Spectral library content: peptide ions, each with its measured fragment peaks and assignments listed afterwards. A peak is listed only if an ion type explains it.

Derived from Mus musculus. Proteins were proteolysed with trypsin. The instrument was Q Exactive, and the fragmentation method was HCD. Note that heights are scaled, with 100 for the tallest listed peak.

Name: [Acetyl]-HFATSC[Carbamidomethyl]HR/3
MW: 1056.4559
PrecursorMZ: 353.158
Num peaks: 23
74.060 74 immonium T
110.071 63 immonium H
112.087 29 immonium R-17
120.081 65 immonium F
133.043 30 immonium C(cam)
152.081 89 a1
156.592 17 y2^2
158.092 15 y1-17
175.118 100 y1
180.076 9 b1
228.097 9 y3-17^2
236.608 11 y3^2
280.123 12 y4^2
299.150 11 a2
309.134 27 b2-18
312.177 50 y2
327.144 31 b2
380.171 22 b3-18
398.180 27 b3
472.208 31 y3
481.220 11 b4-18
559.240 34 y4
660.288 15 y5
Estimated confidence: 0.90